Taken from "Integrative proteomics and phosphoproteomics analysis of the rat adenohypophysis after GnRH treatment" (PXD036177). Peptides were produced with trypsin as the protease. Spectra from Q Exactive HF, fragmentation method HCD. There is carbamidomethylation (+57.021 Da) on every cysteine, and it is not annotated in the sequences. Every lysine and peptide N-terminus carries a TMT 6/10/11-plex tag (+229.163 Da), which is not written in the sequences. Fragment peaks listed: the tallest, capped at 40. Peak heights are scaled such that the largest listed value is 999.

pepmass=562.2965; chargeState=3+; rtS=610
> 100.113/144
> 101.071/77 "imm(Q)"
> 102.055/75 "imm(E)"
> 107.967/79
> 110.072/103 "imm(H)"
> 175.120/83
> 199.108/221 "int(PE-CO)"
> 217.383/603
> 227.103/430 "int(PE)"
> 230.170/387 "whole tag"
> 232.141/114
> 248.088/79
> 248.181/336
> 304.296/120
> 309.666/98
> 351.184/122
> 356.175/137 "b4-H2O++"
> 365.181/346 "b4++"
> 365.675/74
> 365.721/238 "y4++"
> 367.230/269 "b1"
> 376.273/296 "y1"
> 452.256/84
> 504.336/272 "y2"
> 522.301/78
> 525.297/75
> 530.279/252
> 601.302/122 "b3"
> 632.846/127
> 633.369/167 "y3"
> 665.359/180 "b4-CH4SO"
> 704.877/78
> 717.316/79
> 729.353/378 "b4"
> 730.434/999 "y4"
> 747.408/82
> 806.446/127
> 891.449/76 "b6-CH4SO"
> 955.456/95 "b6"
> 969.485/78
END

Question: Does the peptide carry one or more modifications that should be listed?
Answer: Yes, the peptide carries oxidation on M2.

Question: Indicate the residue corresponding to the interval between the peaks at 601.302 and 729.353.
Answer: The gap amounts to 128.051; the matching residue is glutamine (Q) at residue mass 128.059.

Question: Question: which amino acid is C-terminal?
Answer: Lysine, K.

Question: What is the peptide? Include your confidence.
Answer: HM[Oxidation]SQPEPEQK, almost certain, 99%

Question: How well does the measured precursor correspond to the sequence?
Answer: Compared with the calculated m/z (562.2958), the error amounts to +1.2 ppm.